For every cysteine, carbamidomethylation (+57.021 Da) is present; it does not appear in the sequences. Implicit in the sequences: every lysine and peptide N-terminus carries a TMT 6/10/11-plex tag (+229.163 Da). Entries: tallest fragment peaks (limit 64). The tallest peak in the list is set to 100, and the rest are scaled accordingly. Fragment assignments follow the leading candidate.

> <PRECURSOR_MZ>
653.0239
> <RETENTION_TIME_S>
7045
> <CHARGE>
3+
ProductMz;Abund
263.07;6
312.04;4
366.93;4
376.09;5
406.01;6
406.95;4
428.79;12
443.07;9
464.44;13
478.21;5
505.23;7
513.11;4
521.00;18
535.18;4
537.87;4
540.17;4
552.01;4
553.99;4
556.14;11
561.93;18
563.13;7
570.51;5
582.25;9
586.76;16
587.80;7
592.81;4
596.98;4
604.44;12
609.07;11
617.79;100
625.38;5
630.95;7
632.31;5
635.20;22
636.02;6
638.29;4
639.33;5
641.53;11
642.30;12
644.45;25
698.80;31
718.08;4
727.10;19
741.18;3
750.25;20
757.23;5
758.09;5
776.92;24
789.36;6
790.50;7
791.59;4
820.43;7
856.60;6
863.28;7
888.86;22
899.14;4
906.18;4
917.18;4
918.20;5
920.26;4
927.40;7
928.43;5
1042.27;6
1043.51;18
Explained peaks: 406.01 -> y3+, 428.79 -> b6++, 464.44 -> b7++, 505.23 -> y4+, 521.00 -> b8++, 561.93 -> y5+, 642.30 -> b10++, 698.80 -> b11++, 727.10 -> b12++, 757.23 -> b5+, 776.92 -> b13++, 789.36 -> y7+, 856.60 -> b6+, 888.86 -> b15++, 927.40 -> b7+, 928.43 -> b7+ 13C
Candidate: IAEDVVALQNLGVSHY
Match confidence: very strong, 99%
Mods: only the fixed ones; Calculated monoisotopic mass: 1956.0519 Da; Precursor mass error: -1.1 ppm; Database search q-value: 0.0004; Neutral mass: 1956.050 Da

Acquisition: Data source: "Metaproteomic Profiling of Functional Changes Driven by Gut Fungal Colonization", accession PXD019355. Sample: Mus musculus. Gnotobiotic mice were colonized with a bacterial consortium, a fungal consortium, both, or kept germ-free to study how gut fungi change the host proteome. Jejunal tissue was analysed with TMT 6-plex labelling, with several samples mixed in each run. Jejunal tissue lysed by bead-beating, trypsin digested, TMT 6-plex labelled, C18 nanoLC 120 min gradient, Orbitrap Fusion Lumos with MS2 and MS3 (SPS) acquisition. Conditions of this sample: material: jejunal tissue. The enzyme used for digestion was trypsin. The instrument was Orbitrap Fusion Lumos, and the fragmentation method was CID. Expect fragment mass errors of up to 0.5 m/z.